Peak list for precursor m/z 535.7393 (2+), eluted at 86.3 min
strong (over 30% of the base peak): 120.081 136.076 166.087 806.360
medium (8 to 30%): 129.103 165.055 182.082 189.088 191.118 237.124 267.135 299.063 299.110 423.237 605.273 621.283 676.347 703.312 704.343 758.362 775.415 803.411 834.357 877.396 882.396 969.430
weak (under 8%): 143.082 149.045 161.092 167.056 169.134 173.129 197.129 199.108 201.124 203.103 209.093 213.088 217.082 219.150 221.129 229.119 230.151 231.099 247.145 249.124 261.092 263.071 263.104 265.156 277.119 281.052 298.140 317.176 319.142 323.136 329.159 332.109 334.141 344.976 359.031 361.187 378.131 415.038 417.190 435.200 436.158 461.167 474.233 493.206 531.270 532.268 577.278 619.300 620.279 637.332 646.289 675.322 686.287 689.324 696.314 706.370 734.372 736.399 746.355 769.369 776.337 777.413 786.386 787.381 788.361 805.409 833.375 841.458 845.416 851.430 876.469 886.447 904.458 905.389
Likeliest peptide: TSWRDGMAF [0.99]
Elemental formula: C47H67N13O14S
Theoretical neutral mass: 1069.4651 Da
Taxon: Homo sapiens
Order not shown by the fragments: none
Ions assigned:
ion	m/z
immonium F	120.081
y1	166.087
a7	806.360
a8	877.396
b7	834.357
y7	882.396
y8	969.430
b6	703.312
y2	237.124
b2	189.088
b8	905.389
a2	161.092
b5	646.289
y6	696.314
a6	675.322
int. RDG	329.159
b4	531.270
b6-NH3	686.287

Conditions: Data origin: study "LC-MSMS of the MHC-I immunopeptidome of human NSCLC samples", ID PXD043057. Sample species: Homo sapiens. Recorded for this sample: material: lung tumor tissue; clinical group: non-small cell lung carcinoma; extract: MHC class I immunoprecipitation (W6/32), eluted peptides. The workflow contained no protease digestion step. Data acquired on orbitrap.